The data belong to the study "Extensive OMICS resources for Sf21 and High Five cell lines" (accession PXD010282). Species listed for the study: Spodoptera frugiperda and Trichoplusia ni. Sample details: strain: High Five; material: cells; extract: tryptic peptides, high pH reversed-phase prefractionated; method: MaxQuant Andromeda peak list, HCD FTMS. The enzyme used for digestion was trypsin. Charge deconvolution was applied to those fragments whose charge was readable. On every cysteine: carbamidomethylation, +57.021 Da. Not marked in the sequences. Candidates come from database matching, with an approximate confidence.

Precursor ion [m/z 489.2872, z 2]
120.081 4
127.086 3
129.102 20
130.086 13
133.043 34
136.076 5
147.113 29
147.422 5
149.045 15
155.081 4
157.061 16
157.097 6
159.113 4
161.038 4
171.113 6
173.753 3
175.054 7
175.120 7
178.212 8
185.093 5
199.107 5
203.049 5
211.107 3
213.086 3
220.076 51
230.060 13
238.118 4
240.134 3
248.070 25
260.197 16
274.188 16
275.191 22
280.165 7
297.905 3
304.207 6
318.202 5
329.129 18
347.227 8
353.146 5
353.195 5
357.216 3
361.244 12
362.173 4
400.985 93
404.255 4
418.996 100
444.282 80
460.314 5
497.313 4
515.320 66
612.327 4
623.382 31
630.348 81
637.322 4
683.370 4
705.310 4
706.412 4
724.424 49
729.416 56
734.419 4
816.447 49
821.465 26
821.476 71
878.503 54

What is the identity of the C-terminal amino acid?
Residue: lysine (K).

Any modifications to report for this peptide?
Nope.

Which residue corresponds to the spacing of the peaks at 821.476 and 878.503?
The gap equals 57.027 and corresponds to glycine (G), which has a residue mass of 57.021.

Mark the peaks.
129.102 (a2) | 130.086 (y1-NH3) | 136.076 (imm(Y)) | 147.113 (y1) | 157.097 (b2) | 260.197 (y2) | 361.244 (y3) | 362.173 (internal PTY) | 460.314 (y4) | 623.382 (y5) | 706.412 (y6-H2O) | 724.424 (y6) | 821.476 (y7) | 878.503 (y8)

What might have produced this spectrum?
VGPTYVTLK
Probability correct: 0.99
Other contenders: none close